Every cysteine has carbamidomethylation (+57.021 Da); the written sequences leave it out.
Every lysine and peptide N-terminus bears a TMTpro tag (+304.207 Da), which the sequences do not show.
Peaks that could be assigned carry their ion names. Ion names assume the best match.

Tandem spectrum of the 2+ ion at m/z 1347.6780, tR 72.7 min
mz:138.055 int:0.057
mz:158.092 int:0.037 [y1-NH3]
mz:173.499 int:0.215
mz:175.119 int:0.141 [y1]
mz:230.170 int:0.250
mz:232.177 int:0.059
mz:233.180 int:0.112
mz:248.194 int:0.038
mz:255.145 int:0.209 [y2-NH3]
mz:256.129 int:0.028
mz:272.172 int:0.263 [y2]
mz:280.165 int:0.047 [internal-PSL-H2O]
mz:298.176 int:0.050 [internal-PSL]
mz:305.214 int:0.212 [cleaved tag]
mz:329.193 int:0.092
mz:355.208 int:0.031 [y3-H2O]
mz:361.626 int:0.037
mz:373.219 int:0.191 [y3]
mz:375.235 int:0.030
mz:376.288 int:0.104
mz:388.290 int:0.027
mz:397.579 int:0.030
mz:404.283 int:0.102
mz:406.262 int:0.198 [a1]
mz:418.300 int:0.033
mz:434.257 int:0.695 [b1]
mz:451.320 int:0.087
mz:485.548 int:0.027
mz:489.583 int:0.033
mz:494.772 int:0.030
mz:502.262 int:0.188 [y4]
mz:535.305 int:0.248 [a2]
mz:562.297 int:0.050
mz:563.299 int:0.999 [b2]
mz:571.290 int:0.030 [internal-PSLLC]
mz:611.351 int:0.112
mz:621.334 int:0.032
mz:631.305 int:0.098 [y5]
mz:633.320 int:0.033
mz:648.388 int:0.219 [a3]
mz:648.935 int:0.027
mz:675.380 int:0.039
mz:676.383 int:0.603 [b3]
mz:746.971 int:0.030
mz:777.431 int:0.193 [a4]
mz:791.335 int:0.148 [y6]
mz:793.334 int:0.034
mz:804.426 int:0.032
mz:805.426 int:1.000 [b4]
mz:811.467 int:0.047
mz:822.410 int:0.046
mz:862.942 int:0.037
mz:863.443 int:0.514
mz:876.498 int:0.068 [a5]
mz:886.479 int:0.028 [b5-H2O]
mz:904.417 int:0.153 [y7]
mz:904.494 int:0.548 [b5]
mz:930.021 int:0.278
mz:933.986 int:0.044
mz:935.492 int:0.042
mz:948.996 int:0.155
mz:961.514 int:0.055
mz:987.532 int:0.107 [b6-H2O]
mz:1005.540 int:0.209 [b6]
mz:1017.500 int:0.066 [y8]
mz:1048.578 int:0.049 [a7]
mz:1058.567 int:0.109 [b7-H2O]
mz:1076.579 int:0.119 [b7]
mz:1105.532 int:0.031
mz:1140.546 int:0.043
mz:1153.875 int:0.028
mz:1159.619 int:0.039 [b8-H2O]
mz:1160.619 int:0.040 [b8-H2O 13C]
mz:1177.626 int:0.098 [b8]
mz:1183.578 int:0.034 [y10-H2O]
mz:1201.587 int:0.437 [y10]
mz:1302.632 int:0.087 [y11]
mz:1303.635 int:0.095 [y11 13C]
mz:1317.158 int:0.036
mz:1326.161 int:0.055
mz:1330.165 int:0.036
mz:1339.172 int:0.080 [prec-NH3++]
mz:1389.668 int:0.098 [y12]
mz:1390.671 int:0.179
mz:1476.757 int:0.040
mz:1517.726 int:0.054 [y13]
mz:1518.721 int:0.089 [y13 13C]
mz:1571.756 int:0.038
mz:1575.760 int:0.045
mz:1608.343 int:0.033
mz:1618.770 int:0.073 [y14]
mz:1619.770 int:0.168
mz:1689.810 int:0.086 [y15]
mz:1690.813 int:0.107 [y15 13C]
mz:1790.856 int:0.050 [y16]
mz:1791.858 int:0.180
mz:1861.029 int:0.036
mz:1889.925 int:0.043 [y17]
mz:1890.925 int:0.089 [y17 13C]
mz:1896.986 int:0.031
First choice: EEIEVTATQSTPSLLCEETPR
Match confidence: near certain
Mods: only the fixed ones | Calculated monoisotopic mass: 2693.3390 Da | Explained intensity: 69% | Neutral mass: 2693.341 Da | Residues the ladder does not order: P12-S13

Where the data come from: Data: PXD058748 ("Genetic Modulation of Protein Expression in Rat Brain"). Sample source (organism): Rattus norvegicus. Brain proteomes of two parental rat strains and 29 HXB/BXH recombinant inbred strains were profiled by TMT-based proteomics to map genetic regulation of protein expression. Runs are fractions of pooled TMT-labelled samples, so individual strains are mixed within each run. Sample details: material: whole brain. The enzyme used for digestion was trypsin. The mass spectrometer used was Orbitrap Fusion, with HCD as the fragmentation method.